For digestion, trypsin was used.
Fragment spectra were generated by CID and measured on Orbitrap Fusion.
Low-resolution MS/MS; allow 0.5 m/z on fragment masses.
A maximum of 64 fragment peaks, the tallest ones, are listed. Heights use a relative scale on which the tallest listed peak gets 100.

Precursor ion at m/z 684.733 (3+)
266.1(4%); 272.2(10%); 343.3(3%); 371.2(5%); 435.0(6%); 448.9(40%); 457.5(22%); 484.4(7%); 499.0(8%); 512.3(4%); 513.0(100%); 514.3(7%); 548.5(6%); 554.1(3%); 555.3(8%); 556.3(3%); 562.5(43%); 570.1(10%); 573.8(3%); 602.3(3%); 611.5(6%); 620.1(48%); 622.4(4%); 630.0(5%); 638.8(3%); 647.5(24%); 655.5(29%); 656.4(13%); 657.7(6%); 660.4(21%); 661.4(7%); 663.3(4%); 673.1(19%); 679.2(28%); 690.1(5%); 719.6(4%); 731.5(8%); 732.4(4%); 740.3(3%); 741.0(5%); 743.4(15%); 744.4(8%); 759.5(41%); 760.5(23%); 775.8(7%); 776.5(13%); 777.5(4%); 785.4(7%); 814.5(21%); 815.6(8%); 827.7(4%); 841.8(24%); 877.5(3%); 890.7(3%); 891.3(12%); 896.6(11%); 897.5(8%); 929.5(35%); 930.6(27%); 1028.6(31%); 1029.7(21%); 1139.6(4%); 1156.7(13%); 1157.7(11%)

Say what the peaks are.
* 272.2 = y2
* 371.2 = y3
* 484.4 = y4
* 555.3 = y5
* 656.4 = y6
* 743.4 = y7
* 814.5 = y8
* 929.5 = y9
* 1028.6 = y10
* 1156.7 = y11
* 647.5 = y12^2
* 343.3 = b1
* 660.4 = b4
* 759.5 = b5
* 896.6 = b6
* 448.9 = b6^2
* 513.0 = b7^2
* 562.5 = b8^2
* 620.1 = b9^2
* 655.5 = b10^2
* 841.8 = b14^2
* 891.3 = b15^2
* 1139.6 = y11-NH3
* 731.5 = a5
* 556.3 = y5 M+1
* 661.4 = b4 M+1
* 744.4 = y7 M+1
* 760.5 = b5 M+1
* 815.6 = y8 M+1
* 1029.7 = y10 M+1
* 1157.7 = y11 M+1

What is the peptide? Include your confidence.
[TMT6plex]-LAVFVHQVDASTALVPR
Confidence: 0.99

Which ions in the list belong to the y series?
y2, y3, y4, y5, y6, y7, y8, y9, y10, y11 and y12.